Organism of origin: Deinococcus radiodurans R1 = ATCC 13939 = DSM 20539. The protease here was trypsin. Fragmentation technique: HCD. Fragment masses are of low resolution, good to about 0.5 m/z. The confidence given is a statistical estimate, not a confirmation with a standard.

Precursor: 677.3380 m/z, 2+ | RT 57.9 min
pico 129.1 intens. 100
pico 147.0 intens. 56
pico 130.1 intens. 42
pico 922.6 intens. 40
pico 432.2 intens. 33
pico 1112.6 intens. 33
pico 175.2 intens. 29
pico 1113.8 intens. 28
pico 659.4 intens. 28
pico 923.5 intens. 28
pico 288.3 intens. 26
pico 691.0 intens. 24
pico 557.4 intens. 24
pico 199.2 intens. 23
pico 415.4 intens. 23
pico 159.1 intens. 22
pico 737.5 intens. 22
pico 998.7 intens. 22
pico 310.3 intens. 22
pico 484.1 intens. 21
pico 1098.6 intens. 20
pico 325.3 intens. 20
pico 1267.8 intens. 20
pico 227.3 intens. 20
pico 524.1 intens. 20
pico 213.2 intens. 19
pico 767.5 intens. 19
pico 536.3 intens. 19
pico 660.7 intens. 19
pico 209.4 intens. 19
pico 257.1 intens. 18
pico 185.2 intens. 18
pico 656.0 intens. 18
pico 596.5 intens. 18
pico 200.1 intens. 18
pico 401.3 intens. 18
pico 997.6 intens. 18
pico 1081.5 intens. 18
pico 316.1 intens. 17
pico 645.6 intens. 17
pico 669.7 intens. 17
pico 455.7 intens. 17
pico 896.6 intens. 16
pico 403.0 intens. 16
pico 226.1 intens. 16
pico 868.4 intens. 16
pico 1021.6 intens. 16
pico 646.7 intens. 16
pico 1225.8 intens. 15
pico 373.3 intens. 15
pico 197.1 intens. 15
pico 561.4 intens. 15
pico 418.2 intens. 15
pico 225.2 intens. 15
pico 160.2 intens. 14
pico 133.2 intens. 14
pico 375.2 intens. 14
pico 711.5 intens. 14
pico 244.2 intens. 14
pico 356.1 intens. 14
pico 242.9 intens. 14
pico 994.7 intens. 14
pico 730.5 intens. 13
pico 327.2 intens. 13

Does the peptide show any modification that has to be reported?
No modifications to list.

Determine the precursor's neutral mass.
The calculation (m/z − 1.00728) × 2 returns 1352.661 Da.

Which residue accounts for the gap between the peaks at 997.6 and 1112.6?
The residue mass of aspartate (D) is 115.0, which matches the gap of 115.0.

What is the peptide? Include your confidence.
KLDTEGYDWVK
Match probability: 0.99
Not ruled out: none

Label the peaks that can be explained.
129.1 y1-H2O
147.0 y1
922.6 b8
432.2 y3
1112.6 y9
1113.8 y9 iso1
923.5 b8 iso1
415.4 y3-NH3
159.1 immonium W
767.5 y6
997.6 y8
896.6 y7
1225.8 y10
225.2 b2-NH3

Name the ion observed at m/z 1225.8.
That's y10 at m/z 1225.8, in other words the last 10 residues (LDTEGYDWVK), charge 1+.